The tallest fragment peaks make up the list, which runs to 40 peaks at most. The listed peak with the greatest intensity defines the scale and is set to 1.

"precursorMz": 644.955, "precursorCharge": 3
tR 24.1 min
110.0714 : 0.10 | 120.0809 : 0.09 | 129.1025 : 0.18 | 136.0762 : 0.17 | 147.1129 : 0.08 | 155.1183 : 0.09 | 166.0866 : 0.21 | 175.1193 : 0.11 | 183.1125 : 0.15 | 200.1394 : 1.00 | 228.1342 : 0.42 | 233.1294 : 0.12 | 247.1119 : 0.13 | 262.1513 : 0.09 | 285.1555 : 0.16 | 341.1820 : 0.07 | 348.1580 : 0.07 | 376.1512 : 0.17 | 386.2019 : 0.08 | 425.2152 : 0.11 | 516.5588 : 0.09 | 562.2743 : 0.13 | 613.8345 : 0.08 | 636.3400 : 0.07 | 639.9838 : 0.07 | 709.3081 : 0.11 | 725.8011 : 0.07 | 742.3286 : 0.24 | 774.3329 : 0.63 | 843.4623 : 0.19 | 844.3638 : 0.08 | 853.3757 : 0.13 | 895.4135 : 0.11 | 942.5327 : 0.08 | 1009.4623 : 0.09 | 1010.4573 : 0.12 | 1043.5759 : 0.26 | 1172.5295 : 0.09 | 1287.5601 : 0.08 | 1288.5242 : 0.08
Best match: NLGTPYDYNSVM[+15.9949]HYSR 0.99
Calculated monoisotopic mass: 1931.8472 Da | Explained intensity: 64% | Cleavages seen: 13 of 15 | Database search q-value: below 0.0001 | Observed mass: 1931.843 Da | Order not fixed by the main ion series: N1-L2, S10-V11
Labelled peaks:
200.1394  a2
774.3329  y12²⁺
228.1342  b2
136.0762  imm. Y
376.1512  PYD internal
285.1555  b3
247.1119  VM[+15.9949] internal
853.3757  y14²⁺
562.2743  y4
175.1193  y1
709.3081  y5
425.2152  y3
895.4135  y7
110.0714  imm. H
1172.5295  y9
262.1513  y2
1009.4623  y8
844.3638  y14-H2O²⁺
1287.5601  y10
386.2019  b4
725.8011  y11²⁺

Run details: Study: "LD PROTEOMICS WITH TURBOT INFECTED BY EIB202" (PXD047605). Origin (species): Scophthalmus maximus. Sample details: material: liver lipid droplets; time: 48 hours post-injection; treatment: PBS injection (control). Proteins were cut into peptides with trypsin. Instrument: Q Exactive HF, HCD.